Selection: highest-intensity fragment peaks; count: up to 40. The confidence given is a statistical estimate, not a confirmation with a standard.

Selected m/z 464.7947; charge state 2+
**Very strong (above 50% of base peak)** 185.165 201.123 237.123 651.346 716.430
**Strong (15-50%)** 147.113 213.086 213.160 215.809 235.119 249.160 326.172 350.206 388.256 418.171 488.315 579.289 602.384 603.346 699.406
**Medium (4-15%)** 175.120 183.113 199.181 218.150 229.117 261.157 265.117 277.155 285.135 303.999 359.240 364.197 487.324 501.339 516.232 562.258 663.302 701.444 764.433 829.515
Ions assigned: 175.12 -> y1 | 488.32 -> y4 | 603.35 -> y5 | 716.43 -> y6 | 829.52 -> y7 | 213.16 -> b2 | 699.41 -> y6-NH3 | 350.21 -> y6-NH3(2+) | 185.17 -> a2
First choice: VLIDTVIR
Certainty: very likely
Close rivals: VIILSLDR [long shot]
More than one sequence is compatible with the scan.
Mods: none; Formula: C42H77N11O12; Calculated mass: 927.5753 Da; Precursor error: -0.5 ppm; Cleavages seen: 5 of 7; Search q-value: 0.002; Protein match: Caspase-1 (CASP1, A0A3Q1MFA5); Species: Bos taurus

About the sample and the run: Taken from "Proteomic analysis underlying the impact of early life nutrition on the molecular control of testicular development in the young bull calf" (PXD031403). Sampled organism(s): Bos taurus. Experimental condition: material: testes parenchyma. Proteins were cut into peptides with trypsin. Fragment spectra were generated by HCD and measured on Q Exactive.